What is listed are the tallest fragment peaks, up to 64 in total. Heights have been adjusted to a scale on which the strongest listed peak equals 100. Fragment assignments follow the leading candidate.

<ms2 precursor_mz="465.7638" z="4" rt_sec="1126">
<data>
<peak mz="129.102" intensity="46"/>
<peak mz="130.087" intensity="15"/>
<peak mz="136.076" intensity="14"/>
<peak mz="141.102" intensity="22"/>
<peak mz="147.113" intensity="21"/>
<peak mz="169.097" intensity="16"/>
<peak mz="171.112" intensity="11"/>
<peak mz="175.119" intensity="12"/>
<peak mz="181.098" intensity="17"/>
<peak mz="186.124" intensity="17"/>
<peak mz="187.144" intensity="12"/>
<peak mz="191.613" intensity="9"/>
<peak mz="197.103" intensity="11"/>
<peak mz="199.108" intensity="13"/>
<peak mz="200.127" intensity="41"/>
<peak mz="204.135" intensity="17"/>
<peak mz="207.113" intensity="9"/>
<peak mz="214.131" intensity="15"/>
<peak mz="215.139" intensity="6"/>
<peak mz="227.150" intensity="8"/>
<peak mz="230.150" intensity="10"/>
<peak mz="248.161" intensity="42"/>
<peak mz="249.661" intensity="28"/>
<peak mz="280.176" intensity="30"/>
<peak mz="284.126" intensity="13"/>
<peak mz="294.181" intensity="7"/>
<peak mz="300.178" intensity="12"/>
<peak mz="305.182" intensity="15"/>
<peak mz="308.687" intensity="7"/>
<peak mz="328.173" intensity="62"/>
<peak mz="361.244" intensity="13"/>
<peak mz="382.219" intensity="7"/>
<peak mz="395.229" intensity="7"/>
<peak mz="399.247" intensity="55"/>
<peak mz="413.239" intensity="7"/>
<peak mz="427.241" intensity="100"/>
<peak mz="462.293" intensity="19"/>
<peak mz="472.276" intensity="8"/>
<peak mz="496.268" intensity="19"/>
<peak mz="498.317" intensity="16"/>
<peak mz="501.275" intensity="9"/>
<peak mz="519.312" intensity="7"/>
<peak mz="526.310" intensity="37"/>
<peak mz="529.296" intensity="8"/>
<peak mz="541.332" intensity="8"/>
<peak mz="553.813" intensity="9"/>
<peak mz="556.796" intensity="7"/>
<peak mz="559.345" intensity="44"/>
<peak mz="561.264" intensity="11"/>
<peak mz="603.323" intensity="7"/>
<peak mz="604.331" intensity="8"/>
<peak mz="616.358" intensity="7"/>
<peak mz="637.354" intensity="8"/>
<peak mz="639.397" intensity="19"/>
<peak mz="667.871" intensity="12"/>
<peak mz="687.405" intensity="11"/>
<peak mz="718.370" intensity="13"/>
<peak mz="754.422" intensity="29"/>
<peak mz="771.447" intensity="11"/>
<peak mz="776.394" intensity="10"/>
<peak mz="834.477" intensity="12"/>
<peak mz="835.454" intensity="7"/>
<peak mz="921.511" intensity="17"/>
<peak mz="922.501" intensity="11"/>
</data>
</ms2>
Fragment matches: 427.241 [b4], 328.173 [b3], 399.247 [a4], 129.102 [y1-H2O], 559.345 [y5], 248.161 [y2], 526.310 [b5], 280.176 [y5^2+], 754.422 [b7], 141.102 [internal AP-CO], 147.113 [y1], 462.293 [y4], 639.397 [b6], 181.098 [internal PT-H2O], 921.511 [y9], 169.097 [internal AP], 498.317 [a5], 130.087 [y1-NH3], 214.131 [b2], 199.108 [internal PT], 361.244 [y3], 834.477 [y8], 667.871 [y12^2+], 300.178 [a3], 187.144 [internal TI-CO], 171.112 [internal PT-CO], 687.405 [y7], 197.103 [b2-NH3], 230.150 [y2-H2O], 553.813 [y10^2+], 541.332 [y5-H2O], 413.239 [internal PTIT], 215.139 [internal TI]
Best candidate: GRNVVLDK(cam)SFGAPTITK, probability 0.90
Modified residues: carbamidomethylation on K8
Formula: C82H138N24O25
Calculated mass: 1859.0265 Da
Precursor mass error: -0.2 ppm
Matched intensity: 68%
Bond coverage: 14 of 16
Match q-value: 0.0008
Neutral mass: 1859.026 Da
Order not shown by the fragments: G1-R2, G11-A12

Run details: Digestion was done with trypsin. Data were collected with HCD fragmentation on Q Exactive.